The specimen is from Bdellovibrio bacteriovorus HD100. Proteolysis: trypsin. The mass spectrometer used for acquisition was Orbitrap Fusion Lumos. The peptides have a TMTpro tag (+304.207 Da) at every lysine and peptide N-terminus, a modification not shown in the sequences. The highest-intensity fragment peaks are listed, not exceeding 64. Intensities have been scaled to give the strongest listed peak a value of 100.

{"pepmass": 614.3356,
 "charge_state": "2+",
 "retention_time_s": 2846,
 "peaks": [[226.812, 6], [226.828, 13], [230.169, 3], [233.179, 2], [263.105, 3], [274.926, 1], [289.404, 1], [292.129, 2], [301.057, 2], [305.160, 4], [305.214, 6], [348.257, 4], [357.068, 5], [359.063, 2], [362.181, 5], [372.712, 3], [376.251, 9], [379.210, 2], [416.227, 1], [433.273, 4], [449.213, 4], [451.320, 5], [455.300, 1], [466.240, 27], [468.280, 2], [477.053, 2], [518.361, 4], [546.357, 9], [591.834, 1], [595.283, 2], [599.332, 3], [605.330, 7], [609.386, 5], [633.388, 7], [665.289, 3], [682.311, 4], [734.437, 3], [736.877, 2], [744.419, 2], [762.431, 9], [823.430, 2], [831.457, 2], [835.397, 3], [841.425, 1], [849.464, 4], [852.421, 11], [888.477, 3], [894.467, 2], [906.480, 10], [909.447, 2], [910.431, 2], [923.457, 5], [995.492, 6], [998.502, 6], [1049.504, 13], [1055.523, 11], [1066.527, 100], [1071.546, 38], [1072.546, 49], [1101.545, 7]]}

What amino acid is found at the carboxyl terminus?
R = arginine.

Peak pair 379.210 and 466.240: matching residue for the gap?
Delta = 87.030; match: serine (S) (residue mass 87.032).

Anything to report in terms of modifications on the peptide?
No.

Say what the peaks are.
379.21 = y3 +GFR | 466.24 = y4 +S | 595.28 = y5 +E | 682.31 = y6 +S | 852.42 = y8 +GI | 376.25 = b1 +A | 433.27 = b2 +G | 546.36 = b3 +I | 633.39 = b4 +S | 762.43 = b5 +E | 849.46 = b6 +S | 906.48 = b7 +G | 305.16 = y2-NH3 | 362.18 = y3-NH3 | 449.21 = y4-NH3 | 665.29 = y6-NH3 | 835.40 = y8-NH3 | 744.42 = b5-H2O | 831.46 = b6-H2O | 888.48 = b7-H2O | 348.26 = a1 | 518.36 = a3 | 734.44 = a5 | 605.33 = precursor-H2O++ | 292.13 = int SGF | 305.21 = intact tag

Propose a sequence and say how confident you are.
#1 AGISESGFR (near certain, 99%)

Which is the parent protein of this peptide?
Hypothetical metallo hydrolase (Bd2858, Q6MJC3), residues 336 to 344.

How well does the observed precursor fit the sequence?
The calculated m/z is 614.3363, so the error is -1.1 ppm.

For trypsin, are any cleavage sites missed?
It has none.

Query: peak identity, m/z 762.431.
The ion b5 accounts for m/z 762.431: the first 5 residues (AGISE), charge 1+.